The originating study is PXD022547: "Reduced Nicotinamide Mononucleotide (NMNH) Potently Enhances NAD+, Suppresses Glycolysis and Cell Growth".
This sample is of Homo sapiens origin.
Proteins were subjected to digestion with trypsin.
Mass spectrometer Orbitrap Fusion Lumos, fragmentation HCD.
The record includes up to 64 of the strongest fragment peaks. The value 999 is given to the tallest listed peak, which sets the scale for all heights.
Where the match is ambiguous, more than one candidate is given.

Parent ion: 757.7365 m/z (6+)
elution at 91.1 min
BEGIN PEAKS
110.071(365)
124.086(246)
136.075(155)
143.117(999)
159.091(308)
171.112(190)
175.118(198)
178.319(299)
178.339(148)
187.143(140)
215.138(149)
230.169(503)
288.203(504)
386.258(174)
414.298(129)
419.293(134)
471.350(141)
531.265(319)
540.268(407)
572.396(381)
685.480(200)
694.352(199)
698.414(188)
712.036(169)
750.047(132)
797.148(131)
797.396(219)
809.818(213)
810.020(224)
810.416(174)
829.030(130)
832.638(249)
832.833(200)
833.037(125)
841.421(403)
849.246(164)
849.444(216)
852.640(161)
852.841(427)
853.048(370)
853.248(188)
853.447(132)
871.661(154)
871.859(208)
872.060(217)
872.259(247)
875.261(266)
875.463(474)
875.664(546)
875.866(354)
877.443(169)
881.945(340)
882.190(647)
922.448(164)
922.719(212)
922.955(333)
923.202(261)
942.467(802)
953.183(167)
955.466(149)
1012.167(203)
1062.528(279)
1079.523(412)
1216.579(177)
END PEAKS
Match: GILTLK[+229.1629]YPIEHGIITNWDDMEK[+229.1629]IWHHTFYNELR (90%)
Bond coverage: 9 of 32
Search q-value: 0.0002
Neutral mass: 4540.375 Da
Order not shown by the fragments: G1-I2, L3-D18, D19-W24, Y29-E31
Annotated peaks: 143.117 [a2] | 942.467 [y7] | 288.203 [y2] | 230.169 [whole tag] | 1079.523 [y8] | 540.268 [y8++] | 841.421 [y6] | 572.396 [TLK[+229.1629] internal] | 110.071 [immonium H] | 531.265 [y8-H2O++] | 159.091 [immonium W] | 685.480 [LTLK[+229.1629] internal] | 694.352 [y5] | 175.118 [y1] | 171.112 [b2] | 1216.579 [y9] | 136.075 [immonium Y] | 419.293 [b6-H2O++] | 750.047 [y15+++]